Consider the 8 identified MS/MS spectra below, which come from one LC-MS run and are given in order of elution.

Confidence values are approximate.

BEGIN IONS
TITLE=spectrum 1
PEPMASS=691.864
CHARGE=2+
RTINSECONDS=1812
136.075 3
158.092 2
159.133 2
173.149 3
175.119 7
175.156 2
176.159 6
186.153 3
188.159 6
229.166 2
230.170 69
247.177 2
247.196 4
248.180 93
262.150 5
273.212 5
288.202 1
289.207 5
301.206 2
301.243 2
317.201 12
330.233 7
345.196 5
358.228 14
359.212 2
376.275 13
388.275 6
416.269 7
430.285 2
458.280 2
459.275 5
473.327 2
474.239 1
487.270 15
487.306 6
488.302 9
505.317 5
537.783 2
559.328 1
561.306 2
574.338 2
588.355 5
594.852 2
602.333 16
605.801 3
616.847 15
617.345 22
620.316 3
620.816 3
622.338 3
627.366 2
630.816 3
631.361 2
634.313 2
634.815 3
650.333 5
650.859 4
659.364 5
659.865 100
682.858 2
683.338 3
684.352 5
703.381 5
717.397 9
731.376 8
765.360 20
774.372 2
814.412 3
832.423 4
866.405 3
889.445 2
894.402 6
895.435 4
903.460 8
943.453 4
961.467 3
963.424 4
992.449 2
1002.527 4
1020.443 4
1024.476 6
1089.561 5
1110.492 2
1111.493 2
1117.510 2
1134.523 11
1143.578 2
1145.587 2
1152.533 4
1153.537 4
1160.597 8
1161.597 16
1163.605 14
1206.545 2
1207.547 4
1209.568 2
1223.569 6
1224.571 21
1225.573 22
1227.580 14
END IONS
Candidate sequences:
- [+229.1629]-SVADEM[+15.9949]EK[+229.1629]	0.90
Peak annotations: 376.275 = y1 | 505.317 = y2 | 317.201 = b1 | 416.269 = b2 | 487.306 = b3 | 602.333 = b4 | 731.376 = b5 | 588.355 = y3-64 | 717.397 = y4-64 | 832.423 = y5-64 | 903.460 = y6-64 | 1002.527 = y7-64 | 814.412 = b6-64 | 943.453 = b7-64 | 289.207 = a1 | 388.275 = a2 | 574.338 = a4 | 703.381 = a5 | 659.865 = precursor-64^2 | 682.858 = precursor-18^2 | 230.170 = cleaved tag

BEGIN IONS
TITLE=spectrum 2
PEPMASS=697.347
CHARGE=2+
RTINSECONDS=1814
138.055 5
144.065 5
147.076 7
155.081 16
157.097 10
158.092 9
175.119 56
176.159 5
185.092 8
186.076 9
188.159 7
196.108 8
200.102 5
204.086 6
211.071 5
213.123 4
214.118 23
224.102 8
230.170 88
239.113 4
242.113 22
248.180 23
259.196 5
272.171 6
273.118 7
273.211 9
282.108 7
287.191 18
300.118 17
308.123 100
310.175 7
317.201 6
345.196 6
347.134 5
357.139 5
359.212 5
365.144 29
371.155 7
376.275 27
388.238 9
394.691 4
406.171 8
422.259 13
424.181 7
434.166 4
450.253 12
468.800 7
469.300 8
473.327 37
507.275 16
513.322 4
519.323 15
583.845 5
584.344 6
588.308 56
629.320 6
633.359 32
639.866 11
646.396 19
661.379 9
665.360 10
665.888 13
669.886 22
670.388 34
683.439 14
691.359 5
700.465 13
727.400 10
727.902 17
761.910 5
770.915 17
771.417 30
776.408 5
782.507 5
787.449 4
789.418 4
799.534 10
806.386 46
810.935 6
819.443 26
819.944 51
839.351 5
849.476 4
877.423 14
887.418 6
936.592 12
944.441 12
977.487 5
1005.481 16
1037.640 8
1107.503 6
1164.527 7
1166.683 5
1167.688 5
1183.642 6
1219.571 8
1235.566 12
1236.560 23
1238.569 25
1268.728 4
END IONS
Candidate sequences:
- [+229.1629]-GYGPSDAQVDR	0.99
Peak annotations: 175.119 = y1 | 588.308 = y5 | 887.418 = y8 | 944.441 = y9 | 1107.503 = y10 | 287.191 = b1 | 450.253 = b2 | 507.275 = b3 | 691.359 = b5 | 806.386 = b6 | 877.423 = b7 | 1005.481 = b8 | 1219.571 = b10 | 158.092 = y1-17 | 273.118 = y2-17 | 259.196 = a1 | 422.259 = a2 | 977.487 = a8 | 224.102 = internal GPS-18 | 242.113 = internal GPS | 282.108 = internal PSD-18 | 300.118 = internal PSD | 357.139 = internal GPSD | 371.155 = internal PSDA | 230.170 = cleaved tag

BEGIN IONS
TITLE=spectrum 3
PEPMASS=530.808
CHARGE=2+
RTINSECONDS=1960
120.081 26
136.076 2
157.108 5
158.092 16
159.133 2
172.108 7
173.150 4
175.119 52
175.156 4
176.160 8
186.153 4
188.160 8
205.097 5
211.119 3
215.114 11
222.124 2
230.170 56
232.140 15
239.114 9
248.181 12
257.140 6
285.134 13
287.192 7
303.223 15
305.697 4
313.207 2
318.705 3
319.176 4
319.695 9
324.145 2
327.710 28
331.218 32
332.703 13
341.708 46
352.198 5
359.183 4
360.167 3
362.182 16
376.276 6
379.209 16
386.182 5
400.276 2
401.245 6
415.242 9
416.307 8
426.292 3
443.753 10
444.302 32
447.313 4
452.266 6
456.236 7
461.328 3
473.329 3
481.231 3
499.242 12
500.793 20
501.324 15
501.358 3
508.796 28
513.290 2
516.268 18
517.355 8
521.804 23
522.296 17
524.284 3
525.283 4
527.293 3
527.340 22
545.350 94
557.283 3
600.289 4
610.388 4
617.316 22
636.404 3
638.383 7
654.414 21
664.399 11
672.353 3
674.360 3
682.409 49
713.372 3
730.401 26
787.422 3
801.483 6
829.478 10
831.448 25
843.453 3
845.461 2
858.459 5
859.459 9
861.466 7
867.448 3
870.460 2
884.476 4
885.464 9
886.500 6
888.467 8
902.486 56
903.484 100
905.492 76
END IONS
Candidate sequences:
- [+229.1629]-TLTHFGR	0.99
Peak annotations: 175.119 = y1 | 232.140 = y2 | 379.209 = y3 | 516.268 = y4 | 617.316 = y5 | 730.401 = y6 | 331.218 = b1 | 444.302 = b2 | 545.350 = b3 | 682.409 = b4 | 341.708 = b4^2 | 829.478 = b5 | 415.242 = b5^2 | 886.500 = b6 | 443.753 = b6^2 | 157.108 = y1-18 | 158.092 = y1-17 | 215.114 = y2-17 | 362.182 = y3-17 | 499.242 = y4-17 | 600.289 = y5-17 | 713.372 = y6-17 | 426.292 = b2-18 | 527.340 = b3-18 | 664.399 = b4-18 | 332.703 = b4-18^2 | 303.223 = a1 | 416.307 = a2 | 517.355 = a3 | 654.414 = a4 | 801.483 = a5 | 521.804 = precursor-18^2 | 522.296 = precursor-17^2 | 205.097 = internal FG | 211.119 = internal TH-28 | 239.114 = internal TH | 257.140 = internal HF-28 | 285.134 = internal HF | 352.198 = internal LTH | 386.182 = internal THF | 120.081 = Imm-F | 230.170 = cleaved tag

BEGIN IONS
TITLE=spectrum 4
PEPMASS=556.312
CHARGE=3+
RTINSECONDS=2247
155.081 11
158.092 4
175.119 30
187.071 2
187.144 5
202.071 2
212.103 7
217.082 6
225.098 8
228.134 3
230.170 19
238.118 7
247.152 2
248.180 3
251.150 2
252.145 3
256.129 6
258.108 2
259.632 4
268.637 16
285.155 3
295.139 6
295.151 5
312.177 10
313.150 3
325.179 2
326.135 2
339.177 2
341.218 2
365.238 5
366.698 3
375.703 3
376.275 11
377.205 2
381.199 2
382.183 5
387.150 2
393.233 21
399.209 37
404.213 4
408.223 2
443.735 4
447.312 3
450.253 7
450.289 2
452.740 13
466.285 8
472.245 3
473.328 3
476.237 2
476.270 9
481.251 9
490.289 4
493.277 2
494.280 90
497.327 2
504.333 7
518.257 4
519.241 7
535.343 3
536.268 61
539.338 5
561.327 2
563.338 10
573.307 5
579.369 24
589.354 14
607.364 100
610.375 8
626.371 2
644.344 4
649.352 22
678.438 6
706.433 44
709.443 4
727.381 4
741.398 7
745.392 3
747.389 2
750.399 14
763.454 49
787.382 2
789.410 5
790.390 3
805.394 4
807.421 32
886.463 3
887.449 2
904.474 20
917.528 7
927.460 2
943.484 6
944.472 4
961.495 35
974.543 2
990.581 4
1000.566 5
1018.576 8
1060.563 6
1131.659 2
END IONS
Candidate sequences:
- [+229.1629]-YTIVGPGTIHSHR	0.99
Peak annotations: 175.119 = y1 | 312.177 = y2 | 399.209 = y3 | 536.268 = y4 | 268.637 = y4^2 | 649.352 = y5 | 325.179 = y5^2 | 750.399 = y6 | 375.703 = y6^2 | 807.421 = y7 | 404.213 = y7^2 | 904.474 = y8 | 452.740 = y8^2 | 961.495 = y9 | 481.251 = y9^2 | 1060.563 = y10 | 393.233 = b1 | 494.280 = b2 | 607.364 = b3 | 706.433 = b4 | 763.454 = b5 | 917.528 = b7 | 1018.576 = b8 | 1131.659 = b9 | 158.092 = y1-17 | 295.151 = y2-17 | 381.199 = y3-18 | 382.183 = y3-17 | 518.257 = y4-18 | 519.241 = y4-17 | 259.632 = y4-18^2 | 366.698 = y6-18^2 | 789.410 = y7-18 | 790.390 = y7-17 | 886.463 = y8-18 | 887.449 = y8-17 | 443.735 = y8-18^2 | 943.484 = y9-18 | 944.472 = y9-17 | 472.245 = y9-18^2 | 476.270 = b2-18 | 589.354 = b3-18 | 1000.566 = b8-18 | 365.238 = a1 | 466.285 = a2 | 579.369 = a3 | 678.438 = a4 | 990.581 = a8 | 155.081 = internal GP | 212.103 = internal GPG | 225.098 = internal HS | 238.118 = internal PGT-18 | 251.150 = internal IH | 256.129 = internal PGT | 313.150 = internal GPGT | 230.170 = cleaved tag

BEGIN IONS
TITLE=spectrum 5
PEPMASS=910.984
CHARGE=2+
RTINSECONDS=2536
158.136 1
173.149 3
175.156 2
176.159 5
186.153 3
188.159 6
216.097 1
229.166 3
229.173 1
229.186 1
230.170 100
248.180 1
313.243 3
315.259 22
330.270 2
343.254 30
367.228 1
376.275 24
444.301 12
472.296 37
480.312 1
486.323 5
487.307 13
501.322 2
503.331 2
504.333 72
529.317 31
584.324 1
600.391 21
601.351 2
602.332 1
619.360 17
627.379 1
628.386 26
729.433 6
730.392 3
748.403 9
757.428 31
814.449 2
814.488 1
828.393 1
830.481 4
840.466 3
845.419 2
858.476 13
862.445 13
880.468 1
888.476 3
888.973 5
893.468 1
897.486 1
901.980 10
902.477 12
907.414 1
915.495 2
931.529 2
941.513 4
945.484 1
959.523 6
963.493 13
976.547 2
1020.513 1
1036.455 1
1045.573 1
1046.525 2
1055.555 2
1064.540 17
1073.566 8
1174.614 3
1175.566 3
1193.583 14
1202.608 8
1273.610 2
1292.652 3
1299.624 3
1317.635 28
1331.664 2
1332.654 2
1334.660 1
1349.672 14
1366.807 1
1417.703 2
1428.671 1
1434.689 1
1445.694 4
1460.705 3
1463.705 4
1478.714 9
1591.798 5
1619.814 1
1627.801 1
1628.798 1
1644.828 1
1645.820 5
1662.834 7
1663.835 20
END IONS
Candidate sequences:
- [+229.1629]-LEGVETTNEDQK[+229.1629]	0.99
Peak annotations: 376.275 = y1 | 504.333 = y2 | 619.360 = y3 | 748.403 = y4 | 862.445 = y5 | 963.493 = y6 | 1064.540 = y7 | 1193.583 = y8 | 1292.652 = y9 | 1349.672 = y10 | 1478.714 = y11 | 343.254 = b1 | 472.296 = b2 | 529.317 = b3 | 628.386 = b4 | 757.428 = b5 | 858.476 = b6 | 959.523 = b7 | 1073.566 = b8 | 1202.608 = b9 | 1317.635 = b10 | 1445.694 = b11 | 486.323 = y2-18 | 487.307 = y2-17 | 601.351 = y3-18 | 602.332 = y3-17 | 730.392 = y4-18 | 845.419 = y5-17 | 945.484 = y6-18 | 1046.525 = y7-18 | 1175.566 = y8-18 | 1331.664 = y10-18 | 1332.654 = y10-17 | 1460.705 = y11-18 | 840.466 = b6-18 | 941.513 = b7-18 | 1055.555 = b8-18 | 1299.624 = b10-18 | 1428.671 = b11-17 | 315.259 = a1 | 444.301 = a2 | 501.322 = a3 | 600.391 = a4 | 729.433 = a5 | 830.481 = a6 | 931.529 = a7 | 1045.573 = a8 | 1174.614 = a9 | 1417.703 = a11 | 901.980 = precursor-18^2 | 902.477 = precursor-17^2 | 216.097 = internal TN | 230.170 = cleaved tag

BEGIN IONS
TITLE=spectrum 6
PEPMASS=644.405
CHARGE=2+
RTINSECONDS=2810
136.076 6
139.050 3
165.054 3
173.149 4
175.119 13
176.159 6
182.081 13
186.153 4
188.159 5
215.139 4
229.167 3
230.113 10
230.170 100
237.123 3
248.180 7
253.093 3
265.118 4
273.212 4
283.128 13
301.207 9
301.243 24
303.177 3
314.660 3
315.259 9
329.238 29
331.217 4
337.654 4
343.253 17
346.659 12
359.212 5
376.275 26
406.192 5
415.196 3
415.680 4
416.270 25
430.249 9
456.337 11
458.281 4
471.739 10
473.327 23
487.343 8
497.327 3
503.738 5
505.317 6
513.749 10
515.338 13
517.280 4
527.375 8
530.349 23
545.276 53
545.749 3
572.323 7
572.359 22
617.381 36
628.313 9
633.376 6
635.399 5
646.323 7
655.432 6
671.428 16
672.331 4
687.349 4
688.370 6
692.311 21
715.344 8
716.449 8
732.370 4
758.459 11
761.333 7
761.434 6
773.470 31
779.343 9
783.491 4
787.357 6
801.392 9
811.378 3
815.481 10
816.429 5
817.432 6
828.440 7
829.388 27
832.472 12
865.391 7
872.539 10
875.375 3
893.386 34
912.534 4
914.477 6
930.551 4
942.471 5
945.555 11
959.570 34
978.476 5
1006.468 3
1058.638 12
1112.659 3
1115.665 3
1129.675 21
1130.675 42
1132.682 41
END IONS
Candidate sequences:
- [+229.1629]-LLAQQEK[+229.1629]	0.90
Peak annotations: 376.275 = y1 | 505.317 = y2 | 633.376 = y3 | 761.434 = y4 | 832.472 = y5 | 945.555 = y6 | 343.253 = b1 | 456.337 = b2 | 527.375 = b3 | 655.432 = b4 | 783.491 = b5 | 912.534 = b6 | 315.259 = a1 | 635.399 = precursor-18^2 | 230.170 = cleaved tag

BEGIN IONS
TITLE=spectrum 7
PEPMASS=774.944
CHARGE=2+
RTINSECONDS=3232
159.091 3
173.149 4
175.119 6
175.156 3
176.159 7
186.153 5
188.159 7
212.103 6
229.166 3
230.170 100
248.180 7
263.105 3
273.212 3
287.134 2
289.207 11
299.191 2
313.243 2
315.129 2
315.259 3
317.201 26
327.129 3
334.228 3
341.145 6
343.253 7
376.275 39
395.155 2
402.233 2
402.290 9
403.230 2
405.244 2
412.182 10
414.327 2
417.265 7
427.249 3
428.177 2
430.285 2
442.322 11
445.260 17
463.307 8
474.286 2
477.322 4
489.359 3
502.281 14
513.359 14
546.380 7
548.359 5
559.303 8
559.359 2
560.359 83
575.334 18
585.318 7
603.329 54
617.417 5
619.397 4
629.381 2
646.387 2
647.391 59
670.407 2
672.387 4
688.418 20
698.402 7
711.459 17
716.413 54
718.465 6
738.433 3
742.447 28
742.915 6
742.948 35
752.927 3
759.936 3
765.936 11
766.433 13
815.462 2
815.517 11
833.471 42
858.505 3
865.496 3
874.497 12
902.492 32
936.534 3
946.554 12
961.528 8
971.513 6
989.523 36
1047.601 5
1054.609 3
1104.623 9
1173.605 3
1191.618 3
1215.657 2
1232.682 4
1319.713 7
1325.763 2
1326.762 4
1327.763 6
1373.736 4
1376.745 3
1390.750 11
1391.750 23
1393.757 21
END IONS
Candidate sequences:
- [+229.1629]-SQGTIWSPSK[+229.1629]	0.99
Peak annotations: 376.275 = y1 | 463.307 = y2 | 560.359 = y3 | 647.391 = y4 | 833.471 = y5 | 946.554 = y6 | 1047.601 = y7 | 1104.623 = y8 | 1232.682 = y9 | 317.201 = b1 | 445.260 = b2 | 502.281 = b3 | 603.329 = b4 | 716.413 = b5 | 902.492 = b6 | 989.523 = b7 | 1173.605 = b9 | 629.381 = y4-18 | 815.462 = y5-18 | 1215.657 = y9-17 | 427.249 = b2-18 | 585.318 = b4-18 | 698.402 = b5-18 | 971.513 = b7-18 | 289.207 = a1 | 417.265 = a2 | 474.286 = a3 | 575.334 = a4 | 688.418 = a5 | 874.497 = a6 | 961.528 = a7 | 765.936 = precursor-18^2 | 766.433 = precursor-17^2 | 287.134 = internal QGT | 159.091 = Imm-W | 230.170 = cleaved tag

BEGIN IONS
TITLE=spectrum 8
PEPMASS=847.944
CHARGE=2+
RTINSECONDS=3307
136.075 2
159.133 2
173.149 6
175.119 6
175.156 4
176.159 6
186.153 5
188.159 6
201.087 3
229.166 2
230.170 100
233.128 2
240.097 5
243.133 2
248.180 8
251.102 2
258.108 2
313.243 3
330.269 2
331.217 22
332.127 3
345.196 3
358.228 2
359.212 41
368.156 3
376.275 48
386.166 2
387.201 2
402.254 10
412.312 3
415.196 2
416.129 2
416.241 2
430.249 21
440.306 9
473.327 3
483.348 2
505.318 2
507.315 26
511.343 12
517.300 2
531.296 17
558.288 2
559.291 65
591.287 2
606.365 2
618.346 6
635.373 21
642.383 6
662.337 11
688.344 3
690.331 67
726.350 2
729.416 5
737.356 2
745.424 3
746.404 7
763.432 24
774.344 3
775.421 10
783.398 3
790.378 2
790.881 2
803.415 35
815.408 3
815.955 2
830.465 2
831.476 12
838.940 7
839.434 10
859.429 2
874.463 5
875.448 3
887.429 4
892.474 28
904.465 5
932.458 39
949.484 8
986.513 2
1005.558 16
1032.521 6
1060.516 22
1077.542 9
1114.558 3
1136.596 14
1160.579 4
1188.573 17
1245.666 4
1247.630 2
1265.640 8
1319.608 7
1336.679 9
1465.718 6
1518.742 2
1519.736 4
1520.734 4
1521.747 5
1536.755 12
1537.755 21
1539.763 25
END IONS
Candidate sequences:
- [+229.1629]-EAEMIEQQMK[+229.1629]	0.99
Peak annotations: 376.275 = y1 | 507.315 = y2 | 635.373 = y3 | 763.432 = y4 | 892.474 = y5 | 1005.558 = y6 | 1136.596 = y7 | 1265.640 = y8 | 1336.679 = y9 | 359.212 = b1 | 430.249 = b2 | 559.291 = b3 | 690.331 = b4 | 803.415 = b5 | 932.458 = b6 | 1060.516 = b7 | 1188.573 = b8 | 1319.608 = b9 | 618.346 = y3-17 | 745.424 = y4-18 | 746.404 = y4-17 | 874.463 = y5-18 | 875.448 = y5-17 | 1247.630 = y8-18 | 331.217 = a1 | 402.254 = a2 | 531.296 = a3 | 662.337 = a4 | 775.421 = a5 | 904.465 = a6 | 1032.521 = a7 | 1160.579 = a8 | 838.940 = precursor-18^2 | 839.434 = precursor-17^2 | 201.087 = internal AE | 240.097 = internal EQ-18 | 243.133 = internal IE | 258.108 = internal EQ | 332.127 = internal AEM | 368.156 = internal EQQ-18 | 386.166 = internal EQQ | 230.170 = cleaved tag

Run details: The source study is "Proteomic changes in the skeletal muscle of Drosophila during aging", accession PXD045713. The biological source of the sample is Drosophila melanogaster. Sample details: run type: fraction series; strain: w1118; material: thorax (skeletal muscle), male; mixed conditions: age 1 week and 8 weeks; fraction: 1. The sample was digested using trypsin. Fragmentation by HCD; spectra measured on Orbitrap Fusion.